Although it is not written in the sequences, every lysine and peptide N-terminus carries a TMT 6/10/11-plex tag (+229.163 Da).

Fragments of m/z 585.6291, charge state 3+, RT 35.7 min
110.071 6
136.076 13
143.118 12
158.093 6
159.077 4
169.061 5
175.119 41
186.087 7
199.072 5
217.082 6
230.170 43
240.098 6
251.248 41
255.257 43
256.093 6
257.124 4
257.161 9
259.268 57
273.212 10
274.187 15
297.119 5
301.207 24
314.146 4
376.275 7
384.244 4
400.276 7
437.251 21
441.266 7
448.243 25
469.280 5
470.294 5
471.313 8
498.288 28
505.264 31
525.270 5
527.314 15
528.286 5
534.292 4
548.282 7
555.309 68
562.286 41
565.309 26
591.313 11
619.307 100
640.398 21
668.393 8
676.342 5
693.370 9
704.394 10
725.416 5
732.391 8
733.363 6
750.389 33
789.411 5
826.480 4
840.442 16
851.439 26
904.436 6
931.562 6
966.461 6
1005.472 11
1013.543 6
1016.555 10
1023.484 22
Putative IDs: {"AM(+15.99)GGGIGN(+0.98)TGQQYVR": 0.99}
Modifications: oxidation on M2 and deamidation on N8; Precursor mass error: +2.0 ppm; Backbone bonds with an ion: 14 of 14; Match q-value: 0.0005; Residues whose order the peaks leave open: none
Ion assignments:
ion	m/z
Imm-Y	136.076
y1-NH3	158.093
int TG	159.077
y1	175.119
int GQ	186.087
int N(+0.98)T-H2O	199.072
int N(+0.98)T	217.082
cleaved tag	230.170
int QQ	257.124
y2-NH3	257.161
a1	273.212
y2	274.187
b1	301.207
int GQQ	314.146
b2-CH4SO	384.244
y3	437.251
b3-CH4SO	441.266
b2	448.243
b4-CH4SO	498.288
b3	505.264
a4	534.292
y4-NH3	548.282
b5-CH4SO	555.309
b4	562.286
y4	565.309
a5	591.313
b5	619.307
b6-CH4SO	668.393
y5-NH3	676.342
y5	693.370
a6	704.394
b7-CH4SO	725.416
b6	732.391
y6-NH3	733.363
y6	750.389
b7	789.411
b8-CH4SO	840.442
y7	851.439
b8	904.436
y8	966.461
y9	1023.484

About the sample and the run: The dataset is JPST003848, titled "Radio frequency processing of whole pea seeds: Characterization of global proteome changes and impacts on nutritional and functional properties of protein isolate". The sample was taken from Lathyrus oleraceus subsp. oleraceus. Sample conditions: material: seed protein isolate. Digestion: trypsin. Mass spectrometer: Q Exactive.